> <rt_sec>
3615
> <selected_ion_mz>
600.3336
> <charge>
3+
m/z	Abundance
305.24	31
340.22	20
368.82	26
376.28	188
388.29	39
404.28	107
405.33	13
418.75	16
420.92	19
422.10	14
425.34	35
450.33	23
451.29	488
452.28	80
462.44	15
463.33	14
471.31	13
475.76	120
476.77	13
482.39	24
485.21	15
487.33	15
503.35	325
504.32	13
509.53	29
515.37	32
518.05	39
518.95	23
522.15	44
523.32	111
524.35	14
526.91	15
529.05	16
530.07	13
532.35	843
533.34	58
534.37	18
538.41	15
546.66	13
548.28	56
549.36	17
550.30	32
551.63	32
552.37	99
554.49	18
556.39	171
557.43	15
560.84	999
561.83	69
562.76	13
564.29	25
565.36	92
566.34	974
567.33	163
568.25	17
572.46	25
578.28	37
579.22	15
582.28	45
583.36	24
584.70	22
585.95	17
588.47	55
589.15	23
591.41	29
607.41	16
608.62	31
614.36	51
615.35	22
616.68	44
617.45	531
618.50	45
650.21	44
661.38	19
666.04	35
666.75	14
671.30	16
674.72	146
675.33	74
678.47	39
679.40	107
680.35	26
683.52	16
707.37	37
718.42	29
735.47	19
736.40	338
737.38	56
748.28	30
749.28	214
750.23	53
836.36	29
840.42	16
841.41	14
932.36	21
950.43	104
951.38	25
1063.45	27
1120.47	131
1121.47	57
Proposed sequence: (+304.21)-C(+57.02)LEENLGIDK(+304.21)
Probability correct: 99%
Calculated mass: 1797.9792 Da | Matched intensity: 67% | Bond coverage: 8 of 9 | Protein match: Excitatory amino acid transporter 2 (SLC1A2, P43004) | Residues: 374-383 | Organism: Homo sapiens | Residues whose order the peaks leave open: C1-L2
Fragment matches:
y3++ 340.22
y5++ 425.34
y1 451.29
y1 isotope 452.28
b5++ 475.76
y6++ 482.39
b6-H2O++ 523.32
b6++ 532.35
y2-H2O 548.28
y2-H2O isotope 549.36
a2 550.30
b7++ 560.84
y2 566.34
y2 isotope 567.33
b2 578.28
b2 isotope 579.22
b8++ 617.45
b9++ 674.72
y3 679.40
y3 isotope 680.35
b3 707.37
y4-H2O 718.42
y4 736.40
y4 isotope 737.38
b4 836.36
b5 950.43
b5 isotope 951.38
b6 1063.45
b7 1120.47
b7 isotope 1121.47

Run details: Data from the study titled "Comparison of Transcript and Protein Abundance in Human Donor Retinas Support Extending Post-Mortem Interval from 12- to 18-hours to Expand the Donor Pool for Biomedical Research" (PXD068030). The sample was prepared from Homo sapiens. Sample details: material: retina (macular punch inferior to fovea); mixed in multiplex: post-mortem interval 12 h and 18 h, 7 donors; fraction: high pH fraction 22% acetonitrile. Digestion protease: trypsin. MS instrument: Orbitrap Eclipse | fragmentation: CID. The fragment scans are low resolution (about ±0.5 m/z).